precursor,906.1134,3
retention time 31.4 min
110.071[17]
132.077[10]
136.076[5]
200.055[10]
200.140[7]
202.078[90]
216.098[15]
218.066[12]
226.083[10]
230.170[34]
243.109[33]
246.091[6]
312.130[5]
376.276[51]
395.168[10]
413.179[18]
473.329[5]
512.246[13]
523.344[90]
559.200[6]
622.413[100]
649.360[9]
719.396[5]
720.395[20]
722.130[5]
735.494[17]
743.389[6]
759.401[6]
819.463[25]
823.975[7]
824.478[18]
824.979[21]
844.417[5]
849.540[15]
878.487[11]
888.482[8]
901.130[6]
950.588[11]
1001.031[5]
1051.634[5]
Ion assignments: 376.276 is y1 | 523.344 is y2 | 622.413 is y3 | 735.494 is y4 | 849.540 is y5 | 950.588 is y6 | 1051.634 is y7 | 243.109 is b2 | 844.417 is b8 | 226.083 is b2-NH3 | 312.130 is b3-H2O | 413.179 is b4-H2O | 512.246 is b5-H2O | 216.098 is internal-QS | 230.170 is tag ion
Candidates: {"NQSTVSQVNM(ox)TEASGDTTNIVFK(tmt)": "90%"}
PTMs: oxidation on M10 and a TMT 6/10/11-plex tag on K23 | Matched intensity: 56% | Bond coverage: 9 of 22 | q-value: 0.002

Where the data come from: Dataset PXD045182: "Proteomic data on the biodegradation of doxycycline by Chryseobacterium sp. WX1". The sample comes from Chryseobacterium sp. P567. Proteins were cut into peptides with trypsin. Instrument = Orbitrap Exploris 480; fragmentation = HCD.